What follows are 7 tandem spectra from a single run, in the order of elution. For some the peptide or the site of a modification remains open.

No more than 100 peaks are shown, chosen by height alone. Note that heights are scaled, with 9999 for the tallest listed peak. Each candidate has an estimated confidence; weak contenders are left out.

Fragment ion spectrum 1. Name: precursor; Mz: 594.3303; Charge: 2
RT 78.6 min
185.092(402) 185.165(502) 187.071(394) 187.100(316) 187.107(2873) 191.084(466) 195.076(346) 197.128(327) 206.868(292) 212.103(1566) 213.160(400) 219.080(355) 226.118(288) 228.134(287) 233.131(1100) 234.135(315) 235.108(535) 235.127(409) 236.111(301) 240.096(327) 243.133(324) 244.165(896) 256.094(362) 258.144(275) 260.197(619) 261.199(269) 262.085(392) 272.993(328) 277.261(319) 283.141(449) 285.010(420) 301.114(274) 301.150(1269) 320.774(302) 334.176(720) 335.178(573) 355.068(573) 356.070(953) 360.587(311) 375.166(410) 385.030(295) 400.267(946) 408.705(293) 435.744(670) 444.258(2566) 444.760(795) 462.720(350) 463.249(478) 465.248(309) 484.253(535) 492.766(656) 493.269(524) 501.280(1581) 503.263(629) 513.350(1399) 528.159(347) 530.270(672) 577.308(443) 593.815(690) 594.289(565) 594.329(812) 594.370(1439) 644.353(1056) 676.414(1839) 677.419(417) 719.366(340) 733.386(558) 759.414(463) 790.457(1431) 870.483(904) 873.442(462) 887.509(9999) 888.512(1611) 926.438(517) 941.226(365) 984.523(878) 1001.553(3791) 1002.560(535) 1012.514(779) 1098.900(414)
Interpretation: unassigned

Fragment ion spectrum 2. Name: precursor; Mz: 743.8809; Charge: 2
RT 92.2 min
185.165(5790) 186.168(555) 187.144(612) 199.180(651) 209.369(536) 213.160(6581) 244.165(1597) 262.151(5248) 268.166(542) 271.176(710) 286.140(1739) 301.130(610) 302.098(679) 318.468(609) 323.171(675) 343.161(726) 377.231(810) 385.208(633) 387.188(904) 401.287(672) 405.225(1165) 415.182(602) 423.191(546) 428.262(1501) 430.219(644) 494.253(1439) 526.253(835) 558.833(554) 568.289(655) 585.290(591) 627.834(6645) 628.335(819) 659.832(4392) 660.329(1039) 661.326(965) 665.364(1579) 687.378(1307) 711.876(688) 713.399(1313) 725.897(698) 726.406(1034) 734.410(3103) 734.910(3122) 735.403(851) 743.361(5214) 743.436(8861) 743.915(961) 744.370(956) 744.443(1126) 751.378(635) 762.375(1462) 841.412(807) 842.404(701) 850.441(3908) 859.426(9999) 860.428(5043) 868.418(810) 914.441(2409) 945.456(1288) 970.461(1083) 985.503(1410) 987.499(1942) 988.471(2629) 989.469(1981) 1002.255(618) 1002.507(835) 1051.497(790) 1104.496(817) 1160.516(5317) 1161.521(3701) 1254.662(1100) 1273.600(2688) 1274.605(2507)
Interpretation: VITGEQPESQDKR 45%
Fragment assignments: 185.165 a2 | 186.168 a2 M+1 | 213.160 b2 | 430.219 y7++ | 494.253 y8++ | 762.375 y6 | 841.412 y7-H2O | 842.404 y7-NH3 | 859.426 y7 | 860.428 y7 M+1 | 970.461 y8-NH3 | 987.499 y8 | 1051.497 b10-H2O

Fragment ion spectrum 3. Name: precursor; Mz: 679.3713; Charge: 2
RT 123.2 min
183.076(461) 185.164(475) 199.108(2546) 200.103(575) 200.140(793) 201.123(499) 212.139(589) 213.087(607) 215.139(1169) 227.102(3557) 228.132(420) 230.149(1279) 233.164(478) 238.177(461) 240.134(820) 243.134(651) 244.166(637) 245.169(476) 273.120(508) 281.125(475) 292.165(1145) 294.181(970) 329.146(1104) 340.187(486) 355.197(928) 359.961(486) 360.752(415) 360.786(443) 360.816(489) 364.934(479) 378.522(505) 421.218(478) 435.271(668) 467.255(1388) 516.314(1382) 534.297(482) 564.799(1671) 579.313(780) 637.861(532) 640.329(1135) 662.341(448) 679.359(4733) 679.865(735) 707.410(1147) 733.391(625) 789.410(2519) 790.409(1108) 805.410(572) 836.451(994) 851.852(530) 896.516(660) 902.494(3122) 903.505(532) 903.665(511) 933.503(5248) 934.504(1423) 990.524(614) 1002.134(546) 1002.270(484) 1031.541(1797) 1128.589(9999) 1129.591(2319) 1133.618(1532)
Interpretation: no reliable match
A peptide near this m/z would explain some peaks: YKAQELGISLPEKGEVFK [z=3] - 292.165 b2 | 294.181 y2 | 579.313 y5 | 707.410 y6 | 733.391 b6 | 790.409 b7 | 836.451 y7 | 933.503 y8 | 990.524 b9 | 1133.618 y10

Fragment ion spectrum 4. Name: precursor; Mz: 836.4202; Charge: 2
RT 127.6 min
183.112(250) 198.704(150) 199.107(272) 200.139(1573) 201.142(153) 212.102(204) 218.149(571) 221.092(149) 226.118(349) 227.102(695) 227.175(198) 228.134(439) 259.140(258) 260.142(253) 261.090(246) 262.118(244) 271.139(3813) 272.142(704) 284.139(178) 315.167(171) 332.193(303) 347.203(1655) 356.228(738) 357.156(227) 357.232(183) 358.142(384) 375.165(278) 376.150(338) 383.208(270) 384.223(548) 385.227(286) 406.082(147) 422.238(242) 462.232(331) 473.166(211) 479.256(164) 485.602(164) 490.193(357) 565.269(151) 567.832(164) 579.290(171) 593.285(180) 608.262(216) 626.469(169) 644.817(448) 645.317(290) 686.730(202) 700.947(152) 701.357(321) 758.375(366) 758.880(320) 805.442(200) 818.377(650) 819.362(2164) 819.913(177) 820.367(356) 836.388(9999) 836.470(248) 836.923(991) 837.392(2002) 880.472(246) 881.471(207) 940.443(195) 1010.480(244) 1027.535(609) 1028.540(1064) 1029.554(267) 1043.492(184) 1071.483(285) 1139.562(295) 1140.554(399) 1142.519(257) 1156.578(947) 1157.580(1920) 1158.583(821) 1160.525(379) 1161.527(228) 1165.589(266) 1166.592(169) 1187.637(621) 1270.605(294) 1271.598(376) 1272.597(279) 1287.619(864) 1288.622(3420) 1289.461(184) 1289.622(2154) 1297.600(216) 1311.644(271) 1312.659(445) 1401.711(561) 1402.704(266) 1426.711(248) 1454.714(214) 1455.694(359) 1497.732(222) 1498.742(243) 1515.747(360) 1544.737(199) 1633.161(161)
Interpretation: unassigned

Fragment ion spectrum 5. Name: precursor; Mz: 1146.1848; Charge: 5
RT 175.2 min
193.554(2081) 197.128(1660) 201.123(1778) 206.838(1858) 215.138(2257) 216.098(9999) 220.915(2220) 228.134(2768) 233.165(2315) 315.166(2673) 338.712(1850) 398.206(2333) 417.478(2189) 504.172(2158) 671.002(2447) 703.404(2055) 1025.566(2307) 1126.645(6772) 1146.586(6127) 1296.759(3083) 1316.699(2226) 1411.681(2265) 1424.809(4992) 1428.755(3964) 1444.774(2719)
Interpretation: none found

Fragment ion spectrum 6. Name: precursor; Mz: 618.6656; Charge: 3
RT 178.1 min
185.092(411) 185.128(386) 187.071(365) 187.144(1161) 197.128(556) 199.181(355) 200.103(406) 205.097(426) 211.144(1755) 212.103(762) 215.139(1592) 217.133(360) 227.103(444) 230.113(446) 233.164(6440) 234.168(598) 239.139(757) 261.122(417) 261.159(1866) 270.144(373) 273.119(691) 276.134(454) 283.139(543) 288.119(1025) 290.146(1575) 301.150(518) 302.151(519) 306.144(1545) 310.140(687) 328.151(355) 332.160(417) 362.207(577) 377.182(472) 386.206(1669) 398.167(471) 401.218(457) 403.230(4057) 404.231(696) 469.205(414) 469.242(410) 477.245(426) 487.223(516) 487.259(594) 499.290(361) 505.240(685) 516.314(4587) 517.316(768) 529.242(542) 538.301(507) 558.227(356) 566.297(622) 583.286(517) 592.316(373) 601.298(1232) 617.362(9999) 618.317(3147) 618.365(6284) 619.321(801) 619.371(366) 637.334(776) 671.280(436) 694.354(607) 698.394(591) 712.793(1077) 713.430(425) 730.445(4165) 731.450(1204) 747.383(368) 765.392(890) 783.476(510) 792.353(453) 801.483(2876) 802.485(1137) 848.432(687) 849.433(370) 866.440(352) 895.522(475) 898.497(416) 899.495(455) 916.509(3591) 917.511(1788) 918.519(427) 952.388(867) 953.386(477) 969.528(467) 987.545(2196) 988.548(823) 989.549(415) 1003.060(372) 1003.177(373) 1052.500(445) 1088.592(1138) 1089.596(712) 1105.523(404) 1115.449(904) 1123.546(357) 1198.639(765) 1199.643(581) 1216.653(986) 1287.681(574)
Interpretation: none found

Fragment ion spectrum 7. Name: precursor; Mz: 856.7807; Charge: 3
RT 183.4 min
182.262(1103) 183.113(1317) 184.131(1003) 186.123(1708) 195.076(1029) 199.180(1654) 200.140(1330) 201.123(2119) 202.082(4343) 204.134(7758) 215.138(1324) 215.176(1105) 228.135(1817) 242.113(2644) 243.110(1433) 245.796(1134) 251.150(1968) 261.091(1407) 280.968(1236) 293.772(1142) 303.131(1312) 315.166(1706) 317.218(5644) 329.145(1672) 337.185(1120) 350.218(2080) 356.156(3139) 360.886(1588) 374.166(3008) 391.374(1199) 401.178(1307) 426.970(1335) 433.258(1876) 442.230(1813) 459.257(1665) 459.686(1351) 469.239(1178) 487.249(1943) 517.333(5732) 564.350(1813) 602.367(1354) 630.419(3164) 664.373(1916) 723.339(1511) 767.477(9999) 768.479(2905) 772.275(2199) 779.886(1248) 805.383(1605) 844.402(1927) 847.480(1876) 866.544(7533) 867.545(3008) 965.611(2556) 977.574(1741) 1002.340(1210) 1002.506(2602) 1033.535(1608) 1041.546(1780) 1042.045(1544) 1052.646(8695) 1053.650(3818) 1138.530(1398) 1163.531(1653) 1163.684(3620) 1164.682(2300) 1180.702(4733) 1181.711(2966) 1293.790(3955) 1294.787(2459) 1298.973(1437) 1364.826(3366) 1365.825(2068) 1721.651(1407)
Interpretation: unassigned

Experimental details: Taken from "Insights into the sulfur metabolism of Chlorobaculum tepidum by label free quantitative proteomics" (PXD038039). The specimen is from Chlorobaculum tepidum TLS. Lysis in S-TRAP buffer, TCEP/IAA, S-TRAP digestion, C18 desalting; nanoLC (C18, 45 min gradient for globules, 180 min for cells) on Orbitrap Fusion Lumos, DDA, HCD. Experimental condition: material: whole cell lysate; time: 20 hours post incubation. The digesting enzyme was trypsin. Spectra were acquired by HCD fragmentation.